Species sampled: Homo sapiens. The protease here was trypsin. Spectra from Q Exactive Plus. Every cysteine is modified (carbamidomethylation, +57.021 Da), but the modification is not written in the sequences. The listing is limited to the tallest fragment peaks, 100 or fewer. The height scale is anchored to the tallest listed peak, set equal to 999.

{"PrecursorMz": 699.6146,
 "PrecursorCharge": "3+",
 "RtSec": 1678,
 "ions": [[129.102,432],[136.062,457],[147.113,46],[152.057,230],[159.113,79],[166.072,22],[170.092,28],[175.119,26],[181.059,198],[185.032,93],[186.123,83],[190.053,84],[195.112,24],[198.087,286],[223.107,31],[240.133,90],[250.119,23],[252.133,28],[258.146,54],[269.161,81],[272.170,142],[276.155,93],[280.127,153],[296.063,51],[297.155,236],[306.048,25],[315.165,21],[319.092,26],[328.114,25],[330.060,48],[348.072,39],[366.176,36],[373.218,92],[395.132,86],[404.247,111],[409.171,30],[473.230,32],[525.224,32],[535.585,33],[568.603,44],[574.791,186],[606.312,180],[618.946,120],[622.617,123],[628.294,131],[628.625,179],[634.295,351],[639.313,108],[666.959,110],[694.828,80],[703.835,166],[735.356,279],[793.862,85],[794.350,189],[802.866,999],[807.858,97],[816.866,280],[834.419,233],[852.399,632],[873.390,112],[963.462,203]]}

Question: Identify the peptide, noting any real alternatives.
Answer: S(ph)QVS(ph)EEEGKEVESDKEK
ID confidence: 0.99

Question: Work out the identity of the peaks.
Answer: y1-18 = 129.102, y1 = 147.113, GK internal = 186.123, b2-98 = 198.087, y2-18 = 258.146, y2 = 276.155, b2 = 296.063, b3-98 = 297.155, EGK internal = 315.165, b3 = 395.132, y3 = 404.247, y8-18^2 = 473.230, y10^2 = 574.791, y5 = 606.312, y11^2 = 639.313, parent-98^3 = 666.959, y12-18^2 = 694.828, y12^2 = 703.835, y6 = 735.356, y14-98^2 = 802.866, y7 = 834.419, y15-98^2 = 852.399, y8 = 963.462

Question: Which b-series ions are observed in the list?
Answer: b2 and b3.

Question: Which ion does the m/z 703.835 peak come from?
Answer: Peak m/z 703.835 -> y12^2: the last 12 residues (EEGKEVESDKEK), charge 2+.

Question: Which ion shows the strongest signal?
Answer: m/z 802.866 corresponds to y14-98^2, i.e. the last 14 residues (SEEEGKEVESDKEK), charge 2+ after loss of phosphoric acid.